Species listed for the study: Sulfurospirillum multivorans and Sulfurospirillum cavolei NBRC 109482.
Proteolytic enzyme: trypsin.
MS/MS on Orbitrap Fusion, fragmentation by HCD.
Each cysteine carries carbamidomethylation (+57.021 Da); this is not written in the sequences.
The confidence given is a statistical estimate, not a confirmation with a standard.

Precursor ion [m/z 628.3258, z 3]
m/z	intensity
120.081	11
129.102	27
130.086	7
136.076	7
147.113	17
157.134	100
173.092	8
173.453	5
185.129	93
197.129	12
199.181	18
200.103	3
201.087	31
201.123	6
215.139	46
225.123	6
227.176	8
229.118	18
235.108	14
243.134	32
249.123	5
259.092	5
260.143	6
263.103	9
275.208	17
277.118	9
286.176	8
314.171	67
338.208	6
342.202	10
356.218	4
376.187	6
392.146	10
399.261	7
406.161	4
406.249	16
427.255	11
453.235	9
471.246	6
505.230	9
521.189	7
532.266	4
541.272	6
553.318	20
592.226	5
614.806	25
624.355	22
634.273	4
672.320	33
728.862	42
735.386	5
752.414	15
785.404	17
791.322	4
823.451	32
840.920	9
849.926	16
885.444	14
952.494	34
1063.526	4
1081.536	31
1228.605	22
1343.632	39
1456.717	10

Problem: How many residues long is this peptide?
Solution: Peptide length = 16 residues.

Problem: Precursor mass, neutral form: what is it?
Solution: (m/z − 1.00728) × 3 = 1881.956 Da.

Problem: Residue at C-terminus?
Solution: Lysine [K].

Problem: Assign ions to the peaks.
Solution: imm. F 120.08; y1-H2O 129.10; y1-NH3 130.09; y1 147.11; a2 157.13; AE-CO internal 173.09; b2 185.13; II-CO internal 199.18; AQ internal 200.10; AE internal 201.09; ID-CO internal 201.12; EI-CO internal 215.14; EI-H2O internal 225.12; II internal 227.18; ID internal 229.12; DF-CO internal 235.11; EI internal 243.13; FE-CO internal 249.12; EE internal 259.09; MK internal 260.14; DF internal 263.10; y2 275.21; FE internal 277.12; a3 286.18; b3 314.17; EII-H2O internal 338.21; IID internal 342.20; EII internal 356.22; IDF internal 376.19; DFE internal 392.15; a4 399.26; FEE internal 406.16; y3 406.25; b4 427.26; EIID internal 471.25; IDFE internal 505.23; DFEE internal 521.19; y9-H2O++ 532.27; y9++ 541.27; y4 553.32; y10++ 614.81; y5 624.36; y11++ 672.32; y12++ 728.86; y6-NH3 735.39; y6 752.41; y13++ 785.40; y7 823.45; y14-H2O++ 840.92; y14++ 849.93; y15++ 885.44; y8 952.49; y9-H2O 1063.53; y9 1081.54; y10 1228.61; y11 1343.63; y12 1456.72

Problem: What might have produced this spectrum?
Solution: LAEIIDFEEAQAFMKK - 0.99

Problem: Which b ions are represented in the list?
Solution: b2, b3 and b4.

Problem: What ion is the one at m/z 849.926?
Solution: m/z 849.926 is due to y14++, that is, the last 14 residues (EIIDFEEAQAFMKK), charge 2+.

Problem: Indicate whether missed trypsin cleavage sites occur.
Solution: Yes, 1; the enzyme did not cut after K15.